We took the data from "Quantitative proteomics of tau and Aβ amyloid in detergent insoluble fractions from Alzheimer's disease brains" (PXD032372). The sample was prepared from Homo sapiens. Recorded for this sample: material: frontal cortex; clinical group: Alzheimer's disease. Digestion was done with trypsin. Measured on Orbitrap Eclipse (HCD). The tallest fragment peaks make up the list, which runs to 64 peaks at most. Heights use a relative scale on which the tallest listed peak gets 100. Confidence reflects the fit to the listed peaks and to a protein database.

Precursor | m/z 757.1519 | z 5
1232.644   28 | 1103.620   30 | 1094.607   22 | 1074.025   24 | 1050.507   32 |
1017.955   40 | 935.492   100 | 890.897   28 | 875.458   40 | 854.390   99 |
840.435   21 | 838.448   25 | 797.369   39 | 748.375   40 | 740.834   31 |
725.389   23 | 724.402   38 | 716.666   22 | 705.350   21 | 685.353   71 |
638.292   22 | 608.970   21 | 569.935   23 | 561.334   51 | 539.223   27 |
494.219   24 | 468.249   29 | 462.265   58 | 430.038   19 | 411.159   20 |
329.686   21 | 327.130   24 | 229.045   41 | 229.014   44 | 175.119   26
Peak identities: 175.119 = y1, 462.265 = y4, 561.334 = y5, 724.402 = y6, 838.448 = y7, 935.492 = y8, 468.249 = y8(2+), 1050.507 = y9, 740.834 = b13(2+), 494.219 = b13(3+), 797.369 = b14(2+), 854.390 = b15(2+), 569.935 = b15(3+), 327.130 = internal NPD
Candidate: HGGYKPSDEHK(+27.99)TDLNPDNLQGGDDLDPNYVLSSR
ID confidence: 0.15
Alternatives: (+27.99)-HGGYKPSDEHKTDLNPDNLQGGDDLDPNYVLSSR (0.10); HGGYK(+27.99)PSDEHKTDLNPDNLQGGDDLDPNYVLSSR (0.05); other (0.70)